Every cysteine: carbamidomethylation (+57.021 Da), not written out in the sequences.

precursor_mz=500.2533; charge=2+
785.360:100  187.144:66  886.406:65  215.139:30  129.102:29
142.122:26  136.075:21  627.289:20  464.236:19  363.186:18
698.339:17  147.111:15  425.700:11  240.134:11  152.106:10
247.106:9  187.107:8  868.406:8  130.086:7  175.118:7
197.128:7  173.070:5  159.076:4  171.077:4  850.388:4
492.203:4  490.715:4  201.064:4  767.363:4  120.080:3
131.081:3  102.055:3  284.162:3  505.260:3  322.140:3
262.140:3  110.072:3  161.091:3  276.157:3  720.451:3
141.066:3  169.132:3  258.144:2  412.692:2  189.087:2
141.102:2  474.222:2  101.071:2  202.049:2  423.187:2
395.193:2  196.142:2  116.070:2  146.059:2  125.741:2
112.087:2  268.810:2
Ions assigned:
102.06,immonium E
129.10,y1-H2O
130.09,y1-NH3
131.08,int(SA-CO)
136.08,immonium Y
141.07,int(SA-H2O)
147.11,y1
159.08,int(SA)
161.09,int(TS-CO)
171.08,int(TS-H2O)
187.14,a2
189.09,int(TS)
197.13,b2-H2O
215.14,b2
258.14,y2-H2O
276.16,y2
284.16,b3-H2O
322.14,int(SAY)
363.19,y3
423.19,int(TSAY)
464.24,y4
627.29,y5
698.34,y6
767.36,y7-H2O
785.36,y7
868.41,y8-H2O
886.41,y8
Peptide: ITSAYTSEK
Confidence: 0.99
Mods: none
Chemical formula: C43H70N10O17
Calculated monoisotopic mass: 998.4920 Da
Mass error: +0.0 ppm
Cleavages seen: 8 of 8
Source protein: Putative phage-related protein YobO (yobO, O34433)
Residues: 788-796
Protein's organism: Bacillus subtilis

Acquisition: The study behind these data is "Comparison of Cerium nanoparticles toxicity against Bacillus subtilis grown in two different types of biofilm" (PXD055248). Organism of origin: Bacillus subtilis. Experimental condition: strain: NCIB3610. The digest was prepared with trypsin. These spectra were measured on Q Exactive.